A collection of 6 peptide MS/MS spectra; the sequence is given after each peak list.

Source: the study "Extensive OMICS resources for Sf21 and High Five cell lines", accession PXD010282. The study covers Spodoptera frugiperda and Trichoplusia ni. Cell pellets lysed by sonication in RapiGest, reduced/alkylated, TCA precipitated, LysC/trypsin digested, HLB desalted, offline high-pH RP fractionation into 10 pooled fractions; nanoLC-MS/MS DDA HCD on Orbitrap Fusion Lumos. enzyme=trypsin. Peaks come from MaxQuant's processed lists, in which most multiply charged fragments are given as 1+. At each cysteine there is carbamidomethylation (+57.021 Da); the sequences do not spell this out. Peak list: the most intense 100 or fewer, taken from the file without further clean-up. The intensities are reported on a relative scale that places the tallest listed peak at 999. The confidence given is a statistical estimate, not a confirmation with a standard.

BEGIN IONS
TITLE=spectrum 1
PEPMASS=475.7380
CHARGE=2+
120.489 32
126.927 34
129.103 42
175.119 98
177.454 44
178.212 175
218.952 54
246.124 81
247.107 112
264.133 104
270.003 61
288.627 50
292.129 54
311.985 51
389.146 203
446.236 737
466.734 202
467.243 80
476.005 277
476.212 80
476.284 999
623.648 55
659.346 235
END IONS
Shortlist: {"QYNVPSSR": 0.85}
Intensity explained: 42% | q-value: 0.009
Fragment matches: y1 (175.12), y4 (446.24), y6 (659.35), b2 (292.13), b3-NH3 (389.15), a2 (264.13), precursor-H2O^2+ (466.73)

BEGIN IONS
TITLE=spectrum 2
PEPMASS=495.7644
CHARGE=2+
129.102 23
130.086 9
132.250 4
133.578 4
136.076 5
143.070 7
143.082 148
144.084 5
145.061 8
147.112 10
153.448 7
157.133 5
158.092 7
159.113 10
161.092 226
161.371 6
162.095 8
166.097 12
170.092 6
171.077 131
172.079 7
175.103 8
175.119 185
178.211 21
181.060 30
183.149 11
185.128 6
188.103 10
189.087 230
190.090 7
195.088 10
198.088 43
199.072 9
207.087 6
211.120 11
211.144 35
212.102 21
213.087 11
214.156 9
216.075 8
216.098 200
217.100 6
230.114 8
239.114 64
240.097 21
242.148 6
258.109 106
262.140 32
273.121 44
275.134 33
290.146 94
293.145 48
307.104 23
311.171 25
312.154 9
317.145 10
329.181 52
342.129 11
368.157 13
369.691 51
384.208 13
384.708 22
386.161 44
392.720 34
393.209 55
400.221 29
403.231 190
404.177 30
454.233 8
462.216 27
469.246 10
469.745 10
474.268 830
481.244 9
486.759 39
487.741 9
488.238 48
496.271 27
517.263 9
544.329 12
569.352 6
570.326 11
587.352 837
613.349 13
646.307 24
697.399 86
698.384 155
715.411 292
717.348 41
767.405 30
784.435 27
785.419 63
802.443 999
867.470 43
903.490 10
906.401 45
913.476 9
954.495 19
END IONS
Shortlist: {"STSQLAIDR": 0.99}
Intensity explained: 81% | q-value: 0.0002 | Taxon: Trichoplusia ni
Fragment matches: y1 (175.12), y2 (290.15), y3 (403.23), y4 (474.27), y5 (587.35), y6 (715.41), y7 (802.44), y8 (903.49), b2 (189.09), b4 (404.18), b5 (517.26), y1-NH3 (158.09), y2-NH3 (273.12), y5-NH3 (570.33), y6-H2O (697.40), y6-NH3 (698.38), y7-H2O (784.44), y7-NH3 (785.42), y7-H2O^2+ (392.72), y7-NH3^2+ (393.21), b2-H2O (171.08), b3-H2O (258.11), a2 (161.09), precursor-H2O^2+ (486.76), internal LA-CO (157.13), internal LA (185.13), internal SQ-CO (188.10), internal SQ-H2O (198.09), internal SQ (216.10), internal SQL-H2O (311.17), internal TSQ (317.15), internal SQL (329.18), internal SQLA (400.22), a2 isotope (162.10), b2-H2O isotope (172.08), b2 isotope (190.09), internal SQ isotope (217.10)

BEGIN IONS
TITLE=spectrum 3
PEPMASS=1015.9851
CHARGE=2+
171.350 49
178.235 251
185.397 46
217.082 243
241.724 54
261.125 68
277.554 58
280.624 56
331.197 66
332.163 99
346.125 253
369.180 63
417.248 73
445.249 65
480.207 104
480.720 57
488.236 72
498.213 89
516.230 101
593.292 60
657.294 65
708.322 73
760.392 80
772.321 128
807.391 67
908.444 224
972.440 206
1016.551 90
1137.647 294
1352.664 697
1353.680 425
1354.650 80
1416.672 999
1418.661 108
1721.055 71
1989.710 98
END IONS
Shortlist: {"TDELGVPYAITVDFDTM[+15.9949]K": 0.90}
Intensity explained: 47% | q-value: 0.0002 | Taxon: Trichoplusia ni
Fragment matches: y5 (657.29), y6 (772.32), y8 (972.44), y12 (1416.67), b2 (217.08), b3 (346.13), b5 (516.23), y3-CH4SO (331.20), y5-CH4SO (593.29), y6-CH4SO (708.32), y7-CH4SO (807.39), b5-H2O (498.21), a5 (488.24), internal PY (261.13), internal PYA (332.16), internal PYAI (445.25)

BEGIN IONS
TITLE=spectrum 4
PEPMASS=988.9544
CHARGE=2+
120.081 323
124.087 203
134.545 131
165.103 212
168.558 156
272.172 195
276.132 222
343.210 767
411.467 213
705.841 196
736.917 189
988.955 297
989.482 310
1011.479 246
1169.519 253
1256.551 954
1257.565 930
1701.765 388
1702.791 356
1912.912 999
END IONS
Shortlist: {"FQGSTSISSAEYFGGDAPR": 0.90}
Intensity explained: 57% | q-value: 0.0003 | Taxon: Trichoplusia ni
Fragment matches: y2 (272.17), y3 (343.21), y11 (1169.52), y12 (1256.55), y17 (1701.77), b2 (276.13), precursor^2+ (988.96), Imm-F (120.08), y12 isotope (1257.57)

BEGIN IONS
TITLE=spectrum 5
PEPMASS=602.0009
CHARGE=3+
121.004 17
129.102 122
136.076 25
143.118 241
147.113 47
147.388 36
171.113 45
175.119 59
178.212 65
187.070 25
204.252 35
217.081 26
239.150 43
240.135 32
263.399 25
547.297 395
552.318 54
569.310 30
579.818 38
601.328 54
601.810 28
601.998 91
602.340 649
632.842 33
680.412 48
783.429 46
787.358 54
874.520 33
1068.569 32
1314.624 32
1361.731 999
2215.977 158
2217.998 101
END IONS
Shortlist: {"VSQKPPVGVEHVPFQR": 0.90}
Intensity explained: 46% | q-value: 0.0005 | Taxon: Trichoplusia ni
Fragment matches: y1 (175.12), y4 (547.30), y6 (783.43), y9 (1068.57), y11^2+ (632.84), y12 (1361.73), b11^2+ (579.82), b9-H2O (874.52), precursor^3+ (602.00)

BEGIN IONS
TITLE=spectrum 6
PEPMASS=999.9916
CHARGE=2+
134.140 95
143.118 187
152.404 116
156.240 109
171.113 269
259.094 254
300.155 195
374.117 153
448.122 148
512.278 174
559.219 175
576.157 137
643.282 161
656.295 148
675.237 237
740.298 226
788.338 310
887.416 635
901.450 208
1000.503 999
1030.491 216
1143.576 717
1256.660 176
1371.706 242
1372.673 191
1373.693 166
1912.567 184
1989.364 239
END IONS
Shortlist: {"GLEEAQDILEFNQHLDK": 0.99}
Intensity explained: 30% | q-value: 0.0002
Fragment matches: y4 (512.28), y7 (901.45), y8 (1030.49), y9 (1143.58), y10 (1256.66), b2 (171.11), b3 (300.16), a2 (143.12)